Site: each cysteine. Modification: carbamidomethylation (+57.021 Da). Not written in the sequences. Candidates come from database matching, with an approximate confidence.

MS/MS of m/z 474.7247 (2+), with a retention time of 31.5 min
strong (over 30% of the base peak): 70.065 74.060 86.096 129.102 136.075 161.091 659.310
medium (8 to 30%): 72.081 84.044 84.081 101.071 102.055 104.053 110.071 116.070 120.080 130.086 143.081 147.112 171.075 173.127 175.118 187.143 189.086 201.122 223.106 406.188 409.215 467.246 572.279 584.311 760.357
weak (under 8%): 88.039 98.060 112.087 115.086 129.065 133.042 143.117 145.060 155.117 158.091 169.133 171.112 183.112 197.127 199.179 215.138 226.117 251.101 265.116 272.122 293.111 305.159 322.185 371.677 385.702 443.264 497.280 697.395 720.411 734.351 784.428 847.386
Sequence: TSTSYSFR
Conf.: 99%
Molecular formula: C41H61N11O15; Matched intensity: 43%; Backbone bonds with an ion: 7 of 7
Identified fragments:
- 74.060: a1
- 112.087: immonium R-17
- 120.080: immonium F
- 136.075: immonium Y
- 158.091: y1-17
- 161.091: a2
- 171.075: b2-18
- 175.118: y1
- 189.086: b2
- 223.106: int SY-28
- 251.101: int SY
- 272.122: b3-18
- 305.159: y2-17
- 322.185: y2
- 371.677: y6-18^2
- 409.215: y3
- 572.279: y4
- 659.310: y5
- 760.357: y6
- 847.386: y7

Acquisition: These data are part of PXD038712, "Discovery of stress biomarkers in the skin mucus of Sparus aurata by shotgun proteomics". Species: Sparus aurata. The sample: material: skin mucus; treatment: hypoxia. The digest was prepared with trypsin. Recorded on Q Exactive.